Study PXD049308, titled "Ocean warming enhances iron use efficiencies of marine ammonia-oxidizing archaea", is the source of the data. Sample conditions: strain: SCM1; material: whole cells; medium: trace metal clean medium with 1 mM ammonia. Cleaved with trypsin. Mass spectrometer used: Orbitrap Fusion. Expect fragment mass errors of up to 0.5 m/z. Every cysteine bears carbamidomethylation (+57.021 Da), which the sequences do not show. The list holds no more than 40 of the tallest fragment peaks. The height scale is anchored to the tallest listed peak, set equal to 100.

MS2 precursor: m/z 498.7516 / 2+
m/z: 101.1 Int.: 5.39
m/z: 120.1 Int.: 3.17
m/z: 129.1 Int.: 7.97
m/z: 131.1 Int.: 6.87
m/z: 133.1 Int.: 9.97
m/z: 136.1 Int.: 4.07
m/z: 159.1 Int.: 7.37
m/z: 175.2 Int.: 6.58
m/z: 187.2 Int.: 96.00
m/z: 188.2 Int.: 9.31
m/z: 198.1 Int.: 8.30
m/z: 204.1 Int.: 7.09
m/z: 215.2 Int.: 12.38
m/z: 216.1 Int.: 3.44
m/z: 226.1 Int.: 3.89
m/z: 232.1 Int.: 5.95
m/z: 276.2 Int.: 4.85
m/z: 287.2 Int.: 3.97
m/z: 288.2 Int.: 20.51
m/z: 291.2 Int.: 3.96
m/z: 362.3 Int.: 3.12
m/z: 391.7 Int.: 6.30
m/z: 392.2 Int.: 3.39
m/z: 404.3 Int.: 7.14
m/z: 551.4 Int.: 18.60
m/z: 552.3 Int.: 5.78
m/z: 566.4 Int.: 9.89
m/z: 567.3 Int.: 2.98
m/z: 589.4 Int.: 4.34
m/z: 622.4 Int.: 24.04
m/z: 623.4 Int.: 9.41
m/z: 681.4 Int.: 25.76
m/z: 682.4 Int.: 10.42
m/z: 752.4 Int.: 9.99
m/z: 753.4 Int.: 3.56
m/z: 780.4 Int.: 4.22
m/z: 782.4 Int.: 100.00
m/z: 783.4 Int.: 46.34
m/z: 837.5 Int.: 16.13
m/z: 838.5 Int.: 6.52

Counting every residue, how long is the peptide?
It contains 8 residues.

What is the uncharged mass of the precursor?
995.489 Da = 2 × (m/z − 1.00728).

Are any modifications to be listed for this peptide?
No modification to report.

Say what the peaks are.
175.2	y1 +R
276.2	y2 +T
404.3	y3 +Q
551.4	y4 +F
622.4	y5 +A
782.4	y6 +C
391.7	y6²⁺
215.2	b2 +TI
198.1	b2-NH3
187.2	a2
120.1	immonium F
552.3	y4 iso1
623.4	y5 iso1
783.4	y6 iso1

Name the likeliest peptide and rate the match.
TICAFQTR
How sure: 0.99
Alternatives: none close

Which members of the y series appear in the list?
y1, y2, y3, y4, y5 and y6.

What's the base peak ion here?
m/z 782.4 represents y6, namely the last 6 residues (CAFQTR), charge 1+.

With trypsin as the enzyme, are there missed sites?
No missed cleavages.